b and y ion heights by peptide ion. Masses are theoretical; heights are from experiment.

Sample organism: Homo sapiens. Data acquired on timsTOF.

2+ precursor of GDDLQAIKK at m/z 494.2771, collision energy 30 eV
930.525; I=50 <y8> / 841.441; I=35 <b8> / 815.499; I=671 <y7> /
713.346; I=143 <b7> / 700.472; I=607 <y6> / 600.262; I=328 <b6> /
587.388; I=999 <y5> / 529.225; I=173 <b5> / 459.329; I=702 <y4> /
401.167; I=340 <b4> / 388.292; I=209 <y3> / 288.083; I=596 <b3> /
275.208; I=491 <y2>

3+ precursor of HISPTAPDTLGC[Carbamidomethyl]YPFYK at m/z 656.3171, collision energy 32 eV
1413.647; I=313 <b13> / 1263.571; I=289 <y10> / 1148.545; I=150 <y9> /
1090.553; I=205 <b11> / 1047.497; I=226 <y8> / 1033.531; I=594 <b10> /
934.413; I=556 <y7> / 920.447; I=209 <b9> / 877.391; I=305 <y6> /
858.901; I=447 <y15++> / 829.388; I=96 <b15++> / 819.400; I=289 <b8> /
717.361; I=263 <y5> / 704.373; I=226 <b7> / 680.816; I=564 <y11++> /
607.320; I=999 <b6> / 554.297; I=794 <y4> / 536.283; I=389 <b5> /
457.245; I=247 <y3> / 439.199; I=280 <y6++> / 338.182; I=355 <b3> /
251.150; I=360 <b2>

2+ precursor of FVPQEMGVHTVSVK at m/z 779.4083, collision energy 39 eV
1312.635; I=297 <b12> / 1311.673; I=884 <y12> / 1214.620; I=206 <y11> /
1086.561; I=587 <y10> / 957.519; I=465 <y9> / 826.478; I=999 <y8> /
769.457; I=526 <y7> / 732.339; I=694 <b6> / 670.388; I=602 <y6> /
601.298; I=427 <b5> / 533.329; I=892 <y5> / 472.255; I=519 <b4> /
432.282; I=480 <y4> / 344.197; I=351 <b3> / 333.213; I=762 <y3>

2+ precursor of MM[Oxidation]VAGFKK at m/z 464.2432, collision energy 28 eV
796.439; I=238 <y7> / 653.279; I=150 <b6> / 649.403; I=999 <y6> /
550.335; I=340 <y5> / 506.210; I=222 <b5> / 479.298; I=212 <y4> /
449.189; I=195 <b4> / 422.276; I=236 <y3> / 378.152; I=292 <b3> /
279.083; I=163 <b2> / 275.208; I=217 <y2>

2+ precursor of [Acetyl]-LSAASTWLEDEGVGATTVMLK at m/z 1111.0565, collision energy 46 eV
1648.825; I=191 <y15> / 1630.760; I=437 <b16> / 1529.712; I=235 <b15> /
1462.746; I=420 <y14> / 1401.653; I=557 <b13> / 1349.662; I=355 <y13> /
1302.585; I=273 <b12> / 1245.563; I=180 <b11> / 1220.619; I=246 <y12> /
1116.521; I=513 <b10> / 1105.592; I=360 <y11> / 1001.494; I=388 <b9> /
976.550; I=377 <y10> / 919.528; I=410 <y9> / 872.451; I=666 <b8> /
820.460; I=393 <y8> / 763.438; I=240 <y7> / 759.367; I=682 <b7> /
692.401; I=562 <y6> / 591.353; I=982 <y5> / 573.288; I=813 <b6> /
490.306; I=202 <y4> / 472.240; I=944 <b5> / 391.237; I=884 <y3> /
385.208; I=999 <b4> / 314.171; I=617 <b3>

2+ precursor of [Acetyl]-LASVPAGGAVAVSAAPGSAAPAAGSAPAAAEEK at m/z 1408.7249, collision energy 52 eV
1647.870; I=255 <b20> / 1552.760; I=306 <y18> / 1398.686; I=372 <y16> /
1264.690; I=394 <b15> / 1240.617; I=350 <y14> / 1193.652; I=539 <b14> /
1169.580; I=882 <y13> / 1122.615; I=613 <b13> / 1035.583; I=438 <b12> /
1001.490; I=999 <y11> / 936.515; I=365 <b11> / 930.453; I=248 <y10> /
865.478; I=627 <b10> / 786.399; I=328 <y8> / 766.409; I=525 <b9> /
715.362; I=226 <y7> / 638.351; I=561 <b7> / 476.235; I=613 <y4> /
413.239; I=445 <b4> / 405.198; I=678 <y3>

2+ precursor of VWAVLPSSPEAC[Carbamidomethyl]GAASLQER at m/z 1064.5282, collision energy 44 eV
1672.796; I=252 <y16> / 1559.712; I=209 <y15> / 1462.659; I=219 <y14> /
1288.595; I=447 <y12> / 1066.557; I=119 <b10> / 840.461; I=509 <b8> /
831.432; I=419 <y8> / 753.429; I=252 <b7> / 703.373; I=442 <y6> /
666.397; I=200 <b6> / 632.336; I=266 <y5> / 569.345; I=999 <b5> /
545.304; I=314 <y4> / 456.261; I=495 <b4> / 432.220; I=285 <y3> /
357.192; I=480 <b3> / 304.162; I=514 <y2> / 286.155; I=485 <b2>

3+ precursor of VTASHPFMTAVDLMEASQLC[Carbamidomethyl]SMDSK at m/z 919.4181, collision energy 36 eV
1630.760; I=280 <b15> / 1501.718; I=395 <b14> / 1386.570; I=302 <y12> /
1370.677; I=238 <b13> / 1262.055; I=323 <b23++> / 1257.593; I=408 <b12> /
1255.529; I=280 <y11> / 1204.541; I=434 <b22++> / 1142.566; I=166 <b11> /
1131.001; I=434 <y20++> / 1126.487; I=349 <y10> / 1095.505; I=293 <b20++> /
1055.450; I=264 <y9> / 1043.498; I=187 <b10> / 1015.490; I=370 <b19++> /
972.461; I=140 <b9> / 968.418; I=306 <y8> / 894.918; I=174 <b17++> /
871.413; I=115 <b8> / 851.402; I=999 <b16++> / 840.359; I=387 <y7> /
815.884; I=935 <b15++> / 751.363; I=310 <b14++> / 727.275; I=689 <y6> /
685.842; I=489 <b13++> / 629.300; I=434 <b12++> / 628.268; I=289 <y11++> /
567.244; I=357 <y5> / 563.747; I=344 <y10++> / 522.253; I=400 <b10++> /
496.251; I=302 <b5> / 484.712; I=506 <y8++> / 480.212; I=620 <y4> /
349.172; I=434 <y3>

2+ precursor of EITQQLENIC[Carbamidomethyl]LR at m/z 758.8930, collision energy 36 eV
1173.604; I=448 <y9> / 1045.546; I=397 <y8> / 956.468; I=352 <b8> /
917.487; I=237 <y7> / 842.425; I=352 <b7> / 804.403; I=346 <y6> /
713.383; I=666 <b6> / 675.361; I=672 <y5> / 600.299; I=679 <b5> /
561.318; I=359 <y4> / 472.240; I=999 <b4> / 448.234; I=544 <y3> /
344.182; I=442 <b3> / 243.134; I=307 <b2>